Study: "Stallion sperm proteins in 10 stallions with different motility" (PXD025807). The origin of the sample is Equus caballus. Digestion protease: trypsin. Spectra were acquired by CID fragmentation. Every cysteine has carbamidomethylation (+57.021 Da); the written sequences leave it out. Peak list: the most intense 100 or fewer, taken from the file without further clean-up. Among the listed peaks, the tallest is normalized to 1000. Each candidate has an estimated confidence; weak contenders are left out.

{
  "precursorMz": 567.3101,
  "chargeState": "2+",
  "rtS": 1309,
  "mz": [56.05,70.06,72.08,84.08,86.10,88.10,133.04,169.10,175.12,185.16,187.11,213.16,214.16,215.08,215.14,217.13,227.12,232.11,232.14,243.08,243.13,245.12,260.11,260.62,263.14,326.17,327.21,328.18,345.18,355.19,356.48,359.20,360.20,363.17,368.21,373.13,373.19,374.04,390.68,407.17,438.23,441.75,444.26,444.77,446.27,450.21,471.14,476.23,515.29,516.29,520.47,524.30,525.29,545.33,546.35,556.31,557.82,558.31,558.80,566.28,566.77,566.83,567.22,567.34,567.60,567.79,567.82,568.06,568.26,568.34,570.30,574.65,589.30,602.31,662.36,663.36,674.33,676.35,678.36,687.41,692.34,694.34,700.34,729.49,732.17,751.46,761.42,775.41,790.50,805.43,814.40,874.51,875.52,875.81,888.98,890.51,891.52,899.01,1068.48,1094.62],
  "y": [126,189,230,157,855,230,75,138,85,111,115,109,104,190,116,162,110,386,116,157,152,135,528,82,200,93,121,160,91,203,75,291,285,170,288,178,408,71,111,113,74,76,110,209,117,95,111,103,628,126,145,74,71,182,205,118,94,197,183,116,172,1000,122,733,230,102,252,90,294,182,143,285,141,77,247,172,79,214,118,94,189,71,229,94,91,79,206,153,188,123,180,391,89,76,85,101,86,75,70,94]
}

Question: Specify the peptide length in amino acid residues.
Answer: It contains 10 residues.

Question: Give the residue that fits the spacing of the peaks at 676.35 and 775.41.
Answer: The spacing of 99.06 matches valine (V), whose residue mass is 99.07.

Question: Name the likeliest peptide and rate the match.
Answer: CVLVFGVPSR [confident]

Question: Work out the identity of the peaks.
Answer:
86.10 → Imm-L/I
515.29 → y5
260.11 → b2
373.19 → b3
874.51 → y8
232.11 → a2
359.20 → y3
662.36 → y6
72.08 → Imm-V
676.35 → b6
761.42 → y7
355.19 → b3-H2O
558.31 → parent-H2O++
70.06 → Imm-P
558.80 → parent-NH3++
663.36 → y6 isotope
775.41 → b7
245.12 → y2-NH3
875.52 → y8 isotope
175.12 → y1
133.04 → a1

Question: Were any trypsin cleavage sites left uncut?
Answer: No site was missed.

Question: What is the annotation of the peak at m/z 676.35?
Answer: The annotation at m/z 676.35 is b6, which stands for the first 6 residues (CVLVFG), charge 1+.